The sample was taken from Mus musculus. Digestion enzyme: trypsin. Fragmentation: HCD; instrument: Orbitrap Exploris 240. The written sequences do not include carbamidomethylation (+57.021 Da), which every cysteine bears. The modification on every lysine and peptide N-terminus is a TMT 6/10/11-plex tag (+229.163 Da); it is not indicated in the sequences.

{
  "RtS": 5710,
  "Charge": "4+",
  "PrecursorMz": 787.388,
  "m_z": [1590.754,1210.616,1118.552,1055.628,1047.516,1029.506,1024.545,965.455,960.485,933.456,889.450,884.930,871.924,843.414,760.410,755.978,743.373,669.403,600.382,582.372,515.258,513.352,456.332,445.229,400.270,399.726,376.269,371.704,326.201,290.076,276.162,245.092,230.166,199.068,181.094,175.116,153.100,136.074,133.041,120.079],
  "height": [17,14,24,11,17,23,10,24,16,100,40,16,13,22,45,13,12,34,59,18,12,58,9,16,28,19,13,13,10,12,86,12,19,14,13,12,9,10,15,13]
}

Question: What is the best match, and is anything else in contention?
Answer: GILSCEASAVPM(+15.99)AEFQWFKEDTR [near certain]

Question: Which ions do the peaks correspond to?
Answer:
- 120.079: imm(F)
- 133.041: imm(C(cam))
- 175.116: y1
- 230.166: intact tag
- 245.092: internal PM(+15.99)
- 276.162: y2
- 290.076: internal CE
- 400.270: b2
- 513.352: b3
- 582.372: b4-H2O
- 600.382: b4
- 743.373: y9^2+
- 760.410: b5
- 843.414: y11^2+
- 889.450: b6
- 933.456: y13-CH4SO^2+
- 960.485: b7
- 965.455: y13^2+
- 1024.545: y6
- 1029.506: b8-H2O
- 1047.516: b8
- 1118.552: b9
- 1210.616: y7

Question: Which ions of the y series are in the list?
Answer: y1, y2, y6, y7, y9, y11 and y13.

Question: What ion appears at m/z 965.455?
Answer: The ion y13^2+ gives the peak at m/z 965.455; it corresponds to the last 13 residues (PMAEFQWFKEDTR), charge 2+.

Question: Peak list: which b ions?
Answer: b2, b3, b4, b5, b6, b7, b8 and b9.

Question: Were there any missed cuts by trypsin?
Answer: 1 missed: after K19.